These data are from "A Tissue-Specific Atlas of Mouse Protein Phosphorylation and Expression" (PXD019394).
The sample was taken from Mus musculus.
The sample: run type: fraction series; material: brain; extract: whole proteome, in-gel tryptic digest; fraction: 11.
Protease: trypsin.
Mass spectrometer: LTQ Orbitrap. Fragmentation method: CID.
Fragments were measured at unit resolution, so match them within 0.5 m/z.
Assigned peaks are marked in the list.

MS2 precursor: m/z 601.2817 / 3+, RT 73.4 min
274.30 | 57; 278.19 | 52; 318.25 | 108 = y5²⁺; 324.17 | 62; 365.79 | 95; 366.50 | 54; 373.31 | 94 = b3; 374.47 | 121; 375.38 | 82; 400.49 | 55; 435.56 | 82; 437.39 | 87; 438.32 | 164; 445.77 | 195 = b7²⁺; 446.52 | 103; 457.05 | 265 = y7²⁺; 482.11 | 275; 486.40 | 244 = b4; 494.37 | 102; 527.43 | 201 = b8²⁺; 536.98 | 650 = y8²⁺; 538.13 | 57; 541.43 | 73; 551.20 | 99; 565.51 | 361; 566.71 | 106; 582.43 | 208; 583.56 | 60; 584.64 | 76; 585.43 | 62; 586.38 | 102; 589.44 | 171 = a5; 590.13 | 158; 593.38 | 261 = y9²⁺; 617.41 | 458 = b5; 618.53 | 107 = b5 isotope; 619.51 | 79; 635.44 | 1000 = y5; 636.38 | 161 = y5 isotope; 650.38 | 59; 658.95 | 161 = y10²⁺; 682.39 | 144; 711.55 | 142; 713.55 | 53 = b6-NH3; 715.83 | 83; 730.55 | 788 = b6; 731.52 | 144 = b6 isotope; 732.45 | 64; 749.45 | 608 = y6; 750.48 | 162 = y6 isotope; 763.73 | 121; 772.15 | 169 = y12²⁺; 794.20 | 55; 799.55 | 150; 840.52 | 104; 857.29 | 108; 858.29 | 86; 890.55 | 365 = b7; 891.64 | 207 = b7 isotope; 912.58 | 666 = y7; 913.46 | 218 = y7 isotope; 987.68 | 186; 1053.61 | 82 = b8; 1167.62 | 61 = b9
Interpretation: MQLIMLC(cam)YNPDFEK
ID confidence: 0.85
Alternative assignments: something else, 0.15
Modifications: carbamidomethylation on C7; Theoretical neutral mass: 1800.8249 Da; Error: -0.9 ppm; Intensity explained: 65%